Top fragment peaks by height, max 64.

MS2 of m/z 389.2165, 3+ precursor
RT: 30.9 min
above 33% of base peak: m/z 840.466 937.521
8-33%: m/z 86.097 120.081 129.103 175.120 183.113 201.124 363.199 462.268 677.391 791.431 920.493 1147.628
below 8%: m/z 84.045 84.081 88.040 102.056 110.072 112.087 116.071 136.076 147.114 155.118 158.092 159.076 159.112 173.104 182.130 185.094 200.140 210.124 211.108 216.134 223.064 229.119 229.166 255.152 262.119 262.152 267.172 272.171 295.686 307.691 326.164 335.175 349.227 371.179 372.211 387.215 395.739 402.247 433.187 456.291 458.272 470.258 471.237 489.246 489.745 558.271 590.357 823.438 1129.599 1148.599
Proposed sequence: QVFNSKVTSR - firm
PTMs: none
Mass error: +2.2 ppm
Matched intensity: 31%
Cleavages seen: 7 of 9
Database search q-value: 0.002
Source protein: Protein DOP1A (DOP1A, Q5JWR5)
Organism: Homo sapiens
Measured neutral mass: 1164.628 Da
Peak assignments: {"175.120": "y1", "262.152": "y2", "363.199": "y3", "462.268": "y4", "590.357": "y5", "295.686": "y5^2", "677.391": "y6", "791.431": "y7", "489.246": "b4", "158.092": "y1-NH3", "387.215": "y7-H2O^2", "920.493": "y8-H2O", "210.124": "b2-H2O", "211.108": "b2-NH3", "471.237": "b4-H2O", "558.271": "b5-H2O", "200.140": "a2", "84.045": "imm Q-NH3", "84.081": "imm K-NH3", "112.087": "imm R-NH3", "120.081": "imm F"}

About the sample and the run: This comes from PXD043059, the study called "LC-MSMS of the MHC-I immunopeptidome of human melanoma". Species of origin: Homo sapiens. Experimental condition: extract: MHC class I immunoprecipitated peptides. Protease treatment was omitted before the peptides were measured. MS used: orbitrap.